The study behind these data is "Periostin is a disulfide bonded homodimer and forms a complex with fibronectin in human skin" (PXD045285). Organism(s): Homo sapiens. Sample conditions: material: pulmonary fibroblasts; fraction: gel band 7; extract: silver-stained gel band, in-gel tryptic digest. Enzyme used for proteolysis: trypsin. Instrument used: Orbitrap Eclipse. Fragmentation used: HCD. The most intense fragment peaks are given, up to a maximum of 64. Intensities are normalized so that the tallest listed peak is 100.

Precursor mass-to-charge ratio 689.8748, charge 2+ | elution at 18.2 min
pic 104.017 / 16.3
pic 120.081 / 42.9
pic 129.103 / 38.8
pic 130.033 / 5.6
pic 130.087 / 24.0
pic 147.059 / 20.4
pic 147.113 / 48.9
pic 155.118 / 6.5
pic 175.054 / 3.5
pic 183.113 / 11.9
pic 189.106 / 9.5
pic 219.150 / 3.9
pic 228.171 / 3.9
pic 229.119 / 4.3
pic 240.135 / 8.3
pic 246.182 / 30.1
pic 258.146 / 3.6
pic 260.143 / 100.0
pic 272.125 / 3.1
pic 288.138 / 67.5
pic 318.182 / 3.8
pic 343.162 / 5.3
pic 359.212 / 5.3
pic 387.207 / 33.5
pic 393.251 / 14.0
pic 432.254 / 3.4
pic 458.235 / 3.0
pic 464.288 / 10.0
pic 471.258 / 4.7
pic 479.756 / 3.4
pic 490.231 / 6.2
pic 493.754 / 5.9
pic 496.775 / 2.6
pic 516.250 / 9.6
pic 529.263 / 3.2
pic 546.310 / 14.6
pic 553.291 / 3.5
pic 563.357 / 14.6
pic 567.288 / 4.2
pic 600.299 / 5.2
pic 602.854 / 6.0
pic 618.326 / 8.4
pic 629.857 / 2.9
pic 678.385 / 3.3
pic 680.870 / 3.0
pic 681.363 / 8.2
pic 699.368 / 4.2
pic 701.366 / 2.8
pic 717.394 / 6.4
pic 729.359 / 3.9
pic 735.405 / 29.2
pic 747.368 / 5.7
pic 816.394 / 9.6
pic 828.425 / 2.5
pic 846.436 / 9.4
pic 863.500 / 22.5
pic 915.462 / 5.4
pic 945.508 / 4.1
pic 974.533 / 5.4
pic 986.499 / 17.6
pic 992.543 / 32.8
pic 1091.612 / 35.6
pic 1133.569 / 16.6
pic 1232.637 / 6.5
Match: C[Propionamide]LVEKGDVAFVK (good, 90%)
Modifications: propionamide on C1; Formula: C62H103N15O18S; Share of listed intensity explained: 86%; Bonds covered: 11 of 11; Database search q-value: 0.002; Neutral mass: 1377.735 Da; Order taken from the database: none
Peaks accounted for:
pic 104.017 / 16.3 "?"
pic 120.081 / 42.9 "immonium F"
pic 129.103 / 38.8 "y1-H2O"
pic 130.033 / 5.6 "?"
pic 130.087 / 24.0 "y1-NH3"
pic 147.059 / 20.4 "a1"
pic 147.113 / 48.9 "y1"
pic 155.118 / 6.5 "?"
pic 175.054 / 3.5 "?"
pic 183.113 / 11.9 "?"
pic 189.106 / 9.5 "?"
pic 219.150 / 3.9 "?"
pic 228.171 / 3.9 "y2-H2O"
pic 229.119 / 4.3 "internal VE"
pic 240.135 / 8.3 "internal EK-H2O"
pic 246.182 / 30.1 "y2"
pic 258.146 / 3.6 "internal EK"
pic 260.143 / 100.0 "a2"
pic 272.125 / 3.1 "internal GDV"
pic 288.138 / 67.5 "b2"
pic 318.182 / 3.8 "internal VAF"
pic 343.162 / 5.3 "internal GDVA"
pic 359.212 / 5.3 "a3"
pic 387.207 / 33.5 "b3"
pic 393.251 / 14.0 "y3"
pic 432.254 / 3.4 "y8^2"
pic 458.235 / 3.0 "b8^2"
pic 464.288 / 10.0 "y4"
pic 471.258 / 4.7 "?"
pic 479.756 / 3.4 "?"
pic 490.231 / 6.2 "?"
pic 493.754 / 5.9 "b9^2"
pic 496.775 / 2.6 "y9^2"
pic 516.250 / 9.6 "b4"
pic 529.263 / 3.2 "?"
pic 546.310 / 14.6 "y10^2"
pic 553.291 / 3.5 "?"
pic 563.357 / 14.6 "y5"
pic 567.288 / 4.2 "b10^2"
pic 600.299 / 5.2 "?"
pic 602.854 / 6.0 "y11^2"
pic 618.326 / 8.4 "?"
pic 629.857 / 2.9 "?"
pic 678.385 / 3.3 "y6"
pic 680.870 / 3.0 "precursor-H2O^2"
pic 681.363 / 8.2 "precursor-NH3^2"
pic 699.368 / 4.2 "?"
pic 701.366 / 2.8 "b6"
pic 717.394 / 6.4 "y7-H2O"
pic 729.359 / 3.9 "?"
pic 735.405 / 29.2 "y7"
pic 747.368 / 5.7 "?"
pic 816.394 / 9.6 "b7"
pic 828.425 / 2.5 "?"
pic 846.436 / 9.4 "?"
pic 863.500 / 22.5 "y8"
pic 915.462 / 5.4 "b8"
pic 945.508 / 4.1 "?"
pic 974.533 / 5.4 "y9-H2O"
pic 986.499 / 17.6 "b9"
pic 992.543 / 32.8 "y9"
pic 1091.612 / 35.6 "y10"
pic 1133.569 / 16.6 "b10"
pic 1232.637 / 6.5 "b11"